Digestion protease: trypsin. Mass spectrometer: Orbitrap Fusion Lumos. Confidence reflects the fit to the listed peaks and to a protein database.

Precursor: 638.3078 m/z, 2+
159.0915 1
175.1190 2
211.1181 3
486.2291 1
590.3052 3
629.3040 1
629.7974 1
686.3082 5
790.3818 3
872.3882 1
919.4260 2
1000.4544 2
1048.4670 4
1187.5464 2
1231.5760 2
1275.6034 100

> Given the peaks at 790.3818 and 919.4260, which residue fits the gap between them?
Gap: 129.0442 | Match: glutamate (E) | Residue mass: 129.0426

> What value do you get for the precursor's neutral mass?
The expression (m/z − 1.00728) × 2 evaluates to 1274.601 Da.

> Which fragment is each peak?
159.0915 -> Imm-W, 175.1190 -> y(1), 211.1181 -> b(2)-NH3, 486.2291 -> b(4), 590.3052 -> y(4), 629.3040 -> precursor-H2O++, 629.7974 -> precursor-NH3++, 686.3082 -> b(6), 790.3818 -> y(6), 872.3882 -> b(7), 919.4260 -> y(7), 1000.4544 -> b(8), 1048.4670 -> y(8), 1187.5464 -> y(9)-NH3, 1275.6034 -> precursor

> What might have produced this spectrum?
AREEAEWQTR - 99%

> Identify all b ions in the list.
b4, b6, b7 and b8.

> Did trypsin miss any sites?
1, after R2.

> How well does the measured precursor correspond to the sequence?
Taking 638.3075 as the calculated m/z, the error equals +0.5 ppm.